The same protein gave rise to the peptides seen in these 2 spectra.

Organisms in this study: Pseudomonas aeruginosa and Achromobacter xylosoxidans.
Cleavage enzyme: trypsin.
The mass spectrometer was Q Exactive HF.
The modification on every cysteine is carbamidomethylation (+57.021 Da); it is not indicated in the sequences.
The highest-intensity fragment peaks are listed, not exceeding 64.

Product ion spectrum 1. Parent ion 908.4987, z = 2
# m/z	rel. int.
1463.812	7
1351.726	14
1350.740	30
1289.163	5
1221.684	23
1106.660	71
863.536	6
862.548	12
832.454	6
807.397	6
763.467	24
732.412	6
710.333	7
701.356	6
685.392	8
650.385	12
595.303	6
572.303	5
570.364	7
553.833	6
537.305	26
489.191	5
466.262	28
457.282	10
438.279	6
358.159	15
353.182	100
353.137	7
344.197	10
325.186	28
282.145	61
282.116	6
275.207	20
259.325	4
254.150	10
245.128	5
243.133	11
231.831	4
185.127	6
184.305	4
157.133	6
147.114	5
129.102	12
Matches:
1. [-17.0265]-QVAALEDPFVLIFDKK (0.99)
Fragment annotation:
mz,ion
353.18,b4
1106.66,y9
282.15,b3
1350.74,y11
325.19,a4
466.26,b5
537.31,y4
763.47,y6
1221.68,y10
275.21,y2
358.16,internal LED
129.10,y1-H2O
650.39,y5
862.55,y7
243.13,internal LE
457.28,internal PFVL
344.20,internal PFV
254.15,a3
1463.81,y12
710.33,b7
570.36,internal PFVLI
157.13,internal AL-CO
185.13,internal AL
807.40,b8
732.41,y12++
595.30,b6
553.83,y9++
147.11,y1
245.13,internal PF

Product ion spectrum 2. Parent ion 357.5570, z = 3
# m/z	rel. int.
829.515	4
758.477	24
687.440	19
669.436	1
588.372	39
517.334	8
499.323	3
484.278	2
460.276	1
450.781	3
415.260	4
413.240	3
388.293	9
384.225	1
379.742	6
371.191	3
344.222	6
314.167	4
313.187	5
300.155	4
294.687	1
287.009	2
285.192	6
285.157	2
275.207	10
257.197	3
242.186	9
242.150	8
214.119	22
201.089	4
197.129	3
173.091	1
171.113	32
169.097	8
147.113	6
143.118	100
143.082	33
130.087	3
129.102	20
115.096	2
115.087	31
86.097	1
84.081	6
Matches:
1. AVAAAVAELKK (0.99)
Fragment annotation:
mz,ion
143.12,a2
588.37,y5
143.08,internal AA
171.11,b2
115.09,internal AA-CO
758.48,y7
214.12,internal AAA
129.10,y1-H2O
687.44,y6
275.21,y2
242.19,internal LK
388.29,y3
517.33,y4
242.15,b3
147.11,y1
379.74,y7++
285.19,a4
344.22,y6++
84.08,immonium K-NH3
313.19,b4
300.16,internal VAE
415.26,y8++
201.09,internal AE
829.52,y8
130.09,y1-NH3
413.24,internal VAEL
450.78,y9++
499.32,y4-H2O
371.19,internal AVAE
257.20,y2-H2O
384.23,b5
294.69,y5++
86.10,immonium L/I
669.44,y6-H2O
173.09,internal AE-CO

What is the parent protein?
Chaperonin GroEL (groL, A0A2T5CXS4, Alcaligenes xylosoxydans).

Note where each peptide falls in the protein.
AVAAAVAELKK (123-133), QVAALEDPFVLIFDKK (211-226).

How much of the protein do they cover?
27 of the 546 residues, or 5%.